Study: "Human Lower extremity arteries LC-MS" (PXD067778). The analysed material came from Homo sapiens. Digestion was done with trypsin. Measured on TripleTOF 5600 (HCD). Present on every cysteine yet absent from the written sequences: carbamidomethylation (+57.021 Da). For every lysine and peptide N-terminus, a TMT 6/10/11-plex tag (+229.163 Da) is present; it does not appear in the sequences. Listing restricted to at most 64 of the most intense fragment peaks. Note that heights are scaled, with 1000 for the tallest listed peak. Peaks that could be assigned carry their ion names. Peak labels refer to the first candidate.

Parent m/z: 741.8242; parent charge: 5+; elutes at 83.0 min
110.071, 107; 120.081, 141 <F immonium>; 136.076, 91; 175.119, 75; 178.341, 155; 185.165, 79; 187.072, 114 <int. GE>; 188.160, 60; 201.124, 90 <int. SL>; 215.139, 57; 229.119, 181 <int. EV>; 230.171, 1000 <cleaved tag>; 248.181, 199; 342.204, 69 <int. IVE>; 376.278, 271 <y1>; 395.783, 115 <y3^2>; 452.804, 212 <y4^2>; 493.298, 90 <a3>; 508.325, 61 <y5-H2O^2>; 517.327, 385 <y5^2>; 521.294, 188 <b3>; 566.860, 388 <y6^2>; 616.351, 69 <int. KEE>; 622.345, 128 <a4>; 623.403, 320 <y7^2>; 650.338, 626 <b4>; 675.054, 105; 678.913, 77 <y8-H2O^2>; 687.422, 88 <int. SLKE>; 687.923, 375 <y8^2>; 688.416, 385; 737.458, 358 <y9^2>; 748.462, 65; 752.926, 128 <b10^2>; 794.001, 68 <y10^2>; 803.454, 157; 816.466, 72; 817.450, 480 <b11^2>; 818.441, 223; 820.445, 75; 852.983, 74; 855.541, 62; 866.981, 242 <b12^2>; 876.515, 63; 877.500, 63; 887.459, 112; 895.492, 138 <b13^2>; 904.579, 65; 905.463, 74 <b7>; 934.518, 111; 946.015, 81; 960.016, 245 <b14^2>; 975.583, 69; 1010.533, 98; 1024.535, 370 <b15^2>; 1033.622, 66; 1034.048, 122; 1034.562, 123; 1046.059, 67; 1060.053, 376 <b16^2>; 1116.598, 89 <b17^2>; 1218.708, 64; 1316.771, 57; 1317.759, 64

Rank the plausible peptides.
SGFEPASLKEEVGEEAIVELVENGKK
How sure: firm, 99%